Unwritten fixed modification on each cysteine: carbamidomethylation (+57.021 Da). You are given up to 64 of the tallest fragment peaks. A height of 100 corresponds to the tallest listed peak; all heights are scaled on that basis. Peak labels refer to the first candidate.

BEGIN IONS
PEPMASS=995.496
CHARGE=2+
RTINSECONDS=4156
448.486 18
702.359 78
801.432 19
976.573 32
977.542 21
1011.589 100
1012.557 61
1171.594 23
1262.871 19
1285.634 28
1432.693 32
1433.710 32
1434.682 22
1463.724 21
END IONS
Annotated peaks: y6 (702.36), y7 (801.43), y10 (1171.59), y11 (1285.63), y12 (1432.69)
Sequences that fit:
* EISEVFNCPLVGPEMLR (prob. 90%)
Chemical formula: C87H140N22O27S2
Intensity explained: 36%
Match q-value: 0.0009
From protein: Replication restart protein PriA (priA, Q57B83)
Protein's organism: Brucella abortus
Neutral mass: 1988.977 Da
Order not shown by the fragments: E1-V5, C8-L10, G12-R17

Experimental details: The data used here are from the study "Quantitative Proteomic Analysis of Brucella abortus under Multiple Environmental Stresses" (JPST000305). Sample source (organism): Brucella abortus. Experimental condition: strain: 104-M; material: cells. The protease used was trypsin. Acquisition was done on Q Exactive.